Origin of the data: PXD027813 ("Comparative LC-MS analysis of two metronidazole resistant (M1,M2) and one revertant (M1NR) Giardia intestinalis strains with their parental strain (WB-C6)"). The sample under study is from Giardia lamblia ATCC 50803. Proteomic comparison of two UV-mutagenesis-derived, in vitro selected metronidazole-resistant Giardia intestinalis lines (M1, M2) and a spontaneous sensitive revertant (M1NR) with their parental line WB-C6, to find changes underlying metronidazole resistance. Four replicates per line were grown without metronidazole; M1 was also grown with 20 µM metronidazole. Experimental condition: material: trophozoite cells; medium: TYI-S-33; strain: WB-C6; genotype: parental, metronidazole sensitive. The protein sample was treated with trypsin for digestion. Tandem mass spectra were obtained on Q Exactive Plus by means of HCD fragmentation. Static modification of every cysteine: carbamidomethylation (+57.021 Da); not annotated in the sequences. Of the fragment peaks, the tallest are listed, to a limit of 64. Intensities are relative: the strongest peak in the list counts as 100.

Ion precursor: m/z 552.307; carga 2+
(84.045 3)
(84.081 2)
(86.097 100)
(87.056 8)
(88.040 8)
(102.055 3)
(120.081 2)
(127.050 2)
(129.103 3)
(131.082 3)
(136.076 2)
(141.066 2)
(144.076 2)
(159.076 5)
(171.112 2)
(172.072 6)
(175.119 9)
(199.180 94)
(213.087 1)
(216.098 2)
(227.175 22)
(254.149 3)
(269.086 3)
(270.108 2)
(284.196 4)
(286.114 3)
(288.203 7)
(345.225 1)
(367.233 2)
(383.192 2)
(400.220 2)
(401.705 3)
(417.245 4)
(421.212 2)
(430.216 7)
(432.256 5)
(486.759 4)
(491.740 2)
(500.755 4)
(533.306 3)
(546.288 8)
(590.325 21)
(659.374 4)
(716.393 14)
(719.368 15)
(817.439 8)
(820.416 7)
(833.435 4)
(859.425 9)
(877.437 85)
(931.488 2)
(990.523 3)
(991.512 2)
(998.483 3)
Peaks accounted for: 175.12 -> y(1), 288.20 -> y(2), 345.23 -> y(3), 432.26 -> y(4), 533.31 -> y(5), 590.33 -> y(6), 719.37 -> y(7), 820.42 -> y(8), 877.44 -> y(9), 990.52 -> y(10), 227.18 -> b(2), 284.20 -> b(3), 401.71 -> y(8)-H2O(2+), 859.43 -> y(9)-H2O, 430.22 -> y(9)-H2O(2+), 486.76 -> y(10)-H2O(2+), 367.23 -> b(4)-H2O, 199.18 -> a(2), 131.08 -> internal-GT-CO, 141.07 -> internal-GT-H2O, 159.08 -> internal-GT, 171.11 -> internal-IG, 84.05 -> imm E-H2O, 86.10 -> imm L/I, 102.06 -> imm E
Potential peptides:
* LIGTEGTSGIR - 0.99
Chemical formula: C46H82N14O17
Calculated mass: 1102.5982 Da
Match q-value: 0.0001
Neutral mass: 1102.599 Da
Stretches of unproven order: none
Likely interfering peptide: NGNTGLEELR (2+), giving 172.07 -> b(2), 286.11 -> b(3), 417.25 -> y(3), 546.29 -> y(4), 659.37 -> y(5), 716.39 -> y(6), 817.44 -> y(7), 931.49 -> y(8)